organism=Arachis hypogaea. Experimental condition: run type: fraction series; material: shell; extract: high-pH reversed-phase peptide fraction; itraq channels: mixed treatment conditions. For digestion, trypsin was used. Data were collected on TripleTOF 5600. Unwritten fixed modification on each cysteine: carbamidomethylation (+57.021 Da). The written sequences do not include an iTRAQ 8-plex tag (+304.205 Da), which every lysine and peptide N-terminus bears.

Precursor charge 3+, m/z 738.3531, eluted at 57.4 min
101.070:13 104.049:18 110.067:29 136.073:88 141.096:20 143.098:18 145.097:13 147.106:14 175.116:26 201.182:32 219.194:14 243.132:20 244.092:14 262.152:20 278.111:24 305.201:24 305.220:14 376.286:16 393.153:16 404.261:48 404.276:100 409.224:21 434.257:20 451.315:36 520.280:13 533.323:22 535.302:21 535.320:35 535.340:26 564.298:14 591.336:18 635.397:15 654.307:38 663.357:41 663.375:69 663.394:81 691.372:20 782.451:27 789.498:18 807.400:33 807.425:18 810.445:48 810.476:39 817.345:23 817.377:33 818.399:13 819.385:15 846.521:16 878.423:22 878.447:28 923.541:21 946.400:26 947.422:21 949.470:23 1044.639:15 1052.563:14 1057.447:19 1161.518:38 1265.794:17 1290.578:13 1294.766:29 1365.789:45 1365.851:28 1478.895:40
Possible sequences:
1. VMQFLESQEYNMFSR 0.99
Modifications: only the fixed ones | Formula: C91[13C]7H149N24[15N]O29S2 | Calculated monoisotopic mass: 2212.0600 Da | Error: -10.2 ppm | Matched intensity: 33% | Cleavages seen: 12 of 14 | Measured neutral mass: 2212.037 Da
Fragment matches: y1 +R (175.116) | y2 +S (262.152) | y3 +F (409.224) | y5 +NM (654.307) | y6 +Y (817.377) | y7 +E (946.400) | y9 +SQ (1161.518) | b1 +V (404.276) | b2 +M (535.320) | b3 +Q (663.375) | b4 +F (810.445) | b5 +L (923.541) | b6 +E (1052.563) | y8-NH3 (1057.447) | a1 (376.286) | a3 (635.397) | a4 (782.451) | Q immonium (101.070)